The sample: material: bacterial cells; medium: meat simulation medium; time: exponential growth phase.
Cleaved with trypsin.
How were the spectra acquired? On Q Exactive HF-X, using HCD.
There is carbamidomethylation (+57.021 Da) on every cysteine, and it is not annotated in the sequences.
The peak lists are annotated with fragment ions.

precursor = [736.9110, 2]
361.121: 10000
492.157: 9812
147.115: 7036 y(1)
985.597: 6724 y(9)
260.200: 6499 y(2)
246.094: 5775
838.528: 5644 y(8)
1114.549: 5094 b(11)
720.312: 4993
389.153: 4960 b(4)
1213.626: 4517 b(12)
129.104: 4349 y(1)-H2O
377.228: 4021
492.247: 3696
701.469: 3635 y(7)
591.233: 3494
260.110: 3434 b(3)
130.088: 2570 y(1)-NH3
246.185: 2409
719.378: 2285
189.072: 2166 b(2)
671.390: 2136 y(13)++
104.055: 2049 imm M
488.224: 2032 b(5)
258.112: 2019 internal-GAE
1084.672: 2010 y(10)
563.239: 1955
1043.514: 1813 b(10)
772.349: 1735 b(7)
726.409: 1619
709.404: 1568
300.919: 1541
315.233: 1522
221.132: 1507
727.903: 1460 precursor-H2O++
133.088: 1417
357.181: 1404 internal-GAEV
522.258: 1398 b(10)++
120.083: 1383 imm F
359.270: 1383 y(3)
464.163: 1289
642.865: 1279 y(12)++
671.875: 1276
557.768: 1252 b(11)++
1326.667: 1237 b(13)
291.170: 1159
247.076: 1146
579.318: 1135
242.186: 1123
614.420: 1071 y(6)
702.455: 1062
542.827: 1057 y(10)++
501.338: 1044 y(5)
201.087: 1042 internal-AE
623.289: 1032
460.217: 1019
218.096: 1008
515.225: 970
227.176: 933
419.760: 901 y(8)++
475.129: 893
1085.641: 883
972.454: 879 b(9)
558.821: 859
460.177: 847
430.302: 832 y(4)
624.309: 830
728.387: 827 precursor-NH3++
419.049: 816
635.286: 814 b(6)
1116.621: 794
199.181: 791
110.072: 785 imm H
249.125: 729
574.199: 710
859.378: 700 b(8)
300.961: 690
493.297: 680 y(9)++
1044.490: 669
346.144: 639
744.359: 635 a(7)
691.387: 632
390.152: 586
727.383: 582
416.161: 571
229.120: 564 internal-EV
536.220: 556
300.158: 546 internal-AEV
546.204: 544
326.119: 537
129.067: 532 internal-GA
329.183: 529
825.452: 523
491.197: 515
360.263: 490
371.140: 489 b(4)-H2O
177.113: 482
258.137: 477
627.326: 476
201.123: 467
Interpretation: MGAEVFHSLAAVLK, 0.99
Mods: none
Calculated monoisotopic mass: 1471.7857 Da
Matched intensity: 52%
Cleavages seen: 13 of 13
Source protein: Enolase (eno, A0A2R7ZY60)
Taxon: Carnobacterium divergens
Measured neutral mass: 1471.807 Da